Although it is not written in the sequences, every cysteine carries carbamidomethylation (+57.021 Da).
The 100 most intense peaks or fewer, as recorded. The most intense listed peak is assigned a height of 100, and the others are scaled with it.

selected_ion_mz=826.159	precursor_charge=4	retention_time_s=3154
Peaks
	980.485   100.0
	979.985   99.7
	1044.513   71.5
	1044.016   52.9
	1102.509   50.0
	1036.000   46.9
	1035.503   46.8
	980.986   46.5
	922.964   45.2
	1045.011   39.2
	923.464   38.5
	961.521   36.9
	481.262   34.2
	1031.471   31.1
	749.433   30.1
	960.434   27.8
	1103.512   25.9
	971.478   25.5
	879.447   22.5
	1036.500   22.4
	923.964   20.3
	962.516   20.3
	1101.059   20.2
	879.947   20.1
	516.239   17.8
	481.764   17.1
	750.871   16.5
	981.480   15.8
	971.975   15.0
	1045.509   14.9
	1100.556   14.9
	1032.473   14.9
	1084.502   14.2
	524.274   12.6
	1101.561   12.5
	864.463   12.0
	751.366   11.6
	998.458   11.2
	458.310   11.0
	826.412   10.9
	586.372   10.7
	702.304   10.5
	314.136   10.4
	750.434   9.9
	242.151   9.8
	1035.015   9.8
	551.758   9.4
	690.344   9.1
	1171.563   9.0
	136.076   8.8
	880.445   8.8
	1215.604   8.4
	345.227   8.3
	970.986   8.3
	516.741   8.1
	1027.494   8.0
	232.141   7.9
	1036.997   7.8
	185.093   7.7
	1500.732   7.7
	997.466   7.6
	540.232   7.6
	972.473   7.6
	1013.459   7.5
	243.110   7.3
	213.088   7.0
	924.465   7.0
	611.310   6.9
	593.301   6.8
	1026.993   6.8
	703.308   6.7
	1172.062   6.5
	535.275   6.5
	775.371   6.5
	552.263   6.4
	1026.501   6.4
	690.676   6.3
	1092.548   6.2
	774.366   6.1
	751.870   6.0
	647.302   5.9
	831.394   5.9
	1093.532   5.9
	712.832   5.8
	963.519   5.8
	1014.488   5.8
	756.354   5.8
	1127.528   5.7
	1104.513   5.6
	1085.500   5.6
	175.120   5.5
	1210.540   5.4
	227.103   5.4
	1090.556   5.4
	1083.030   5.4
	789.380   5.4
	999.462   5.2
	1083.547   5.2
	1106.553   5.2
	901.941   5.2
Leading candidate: SPEPLSYGEAALQNSTRPPSEEPDYQLLGR (fairly high, 85%) or PSEPLSYGEAALQNSTRPPSEEPDYQLLGR (very low, 15%)
Modified residues: none; Theoretical neutral mass: 3300.5899 Da; Backbone bonds with an ion: 23 of 29; Precursor neutral mass: 3300.607 Da; Residues the ladder does not order: S1-P2, P4-L5, T16-R17, P18-E21
Assigned peaks (top candidate): 136.076: imm(Y); 175.120: y1; 185.093: b2; 213.088: internal-PD; 227.103: internal-PE; 232.141: y2; 242.151: internal-LQ; 243.110: internal-QN; 314.136: b3; 345.227: y3; 458.310: y4; 481.262: y8++; 481.764: y8++ iso1; 524.274: b5; 540.232: internal-PPSEE; 586.372: y5; 593.301: b6-H2O; 611.310: b6; 647.302: internal-PLSYGE; 749.433: y6; 750.434: y6 iso1; 750.871: y13++; 751.366: y13++ iso1; 751.870: y13++ iso2; 756.354: b7-H2O; 774.366: b7; 831.394: b8; 864.463: y7; 879.447: y15++; 879.947: y15++ iso1; 880.445: y15++ iso2; 922.964: y16++; 923.464: y16++ iso1; 923.964: y16++ iso2; 924.465: y16++ iso3; 960.434: b9; 961.521: y8; 962.516: y8 iso1; 963.519: y8 iso2; 970.986: y17-H2O++; 971.478: y17-NH3++; 971.975: y17-NH3++ iso1; 972.473: y17-NH3++ iso2; 979.985: y17++; 980.485: y17++ iso1; 980.986: y17++ iso2; 981.480: y17++ iso3; 1013.459: b10-H2O; 1031.471: b10; 1032.473: b10 iso1; 1035.015: y18-H2O++; 1035.503: y18-NH3++; 1036.000: y18-NH3++ iso1; 1036.500: y18-NH3++ iso2; 1036.997: y18-NH3++ iso3; 1044.016: y18++; 1044.513: y18++ iso1; 1045.011: y18++ iso2; 1045.509: y18++ iso3; 1084.502: b11-H2O; 1085.500: b11-H2O iso1; 1090.556: y9; 1100.556: y19++; 1101.059: y19++ iso1; 1101.561: y19++ iso2; 1102.509: b11; 1103.512: b11 iso1; 1104.513: b11 iso2; 1500.732: y13

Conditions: Sample origin: Homo sapiens. The protein sample was treated with trypsin for digestion. Method used for fragmentation: HCD.